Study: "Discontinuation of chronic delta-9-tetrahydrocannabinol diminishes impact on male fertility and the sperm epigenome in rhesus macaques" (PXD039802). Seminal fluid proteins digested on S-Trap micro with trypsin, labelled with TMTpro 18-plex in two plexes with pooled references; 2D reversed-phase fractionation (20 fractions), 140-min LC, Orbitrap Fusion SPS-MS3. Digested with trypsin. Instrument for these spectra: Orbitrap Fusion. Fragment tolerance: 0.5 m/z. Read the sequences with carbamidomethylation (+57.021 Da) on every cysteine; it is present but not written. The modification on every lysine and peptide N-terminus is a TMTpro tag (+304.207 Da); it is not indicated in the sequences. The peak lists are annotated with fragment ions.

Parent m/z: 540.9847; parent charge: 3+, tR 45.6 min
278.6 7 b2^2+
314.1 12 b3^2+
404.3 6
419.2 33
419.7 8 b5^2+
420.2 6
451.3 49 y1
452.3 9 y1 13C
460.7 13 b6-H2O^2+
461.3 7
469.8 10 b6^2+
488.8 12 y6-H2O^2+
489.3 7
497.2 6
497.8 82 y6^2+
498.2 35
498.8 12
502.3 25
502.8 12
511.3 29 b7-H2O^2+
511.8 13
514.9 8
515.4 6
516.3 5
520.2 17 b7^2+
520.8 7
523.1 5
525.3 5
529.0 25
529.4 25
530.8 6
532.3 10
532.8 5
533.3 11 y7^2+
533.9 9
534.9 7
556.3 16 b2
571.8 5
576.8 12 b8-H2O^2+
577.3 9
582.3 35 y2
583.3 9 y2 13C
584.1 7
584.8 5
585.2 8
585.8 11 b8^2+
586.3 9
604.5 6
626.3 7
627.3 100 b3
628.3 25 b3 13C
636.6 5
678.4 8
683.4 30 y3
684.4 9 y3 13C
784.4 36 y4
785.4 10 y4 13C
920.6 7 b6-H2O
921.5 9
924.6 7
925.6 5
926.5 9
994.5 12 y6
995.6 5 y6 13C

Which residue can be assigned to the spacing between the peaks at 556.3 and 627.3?
Gap 71.0: alanine (A), residue mass 71.0.

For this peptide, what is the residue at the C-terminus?
Lysine, symbol K.

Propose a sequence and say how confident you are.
{"NHAPITTMK": "99%"}

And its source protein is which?
Semaphorin-3C (SEMA3C, F7HNG1), residues 482 to 490 (not unique: other genes encoding it, 1).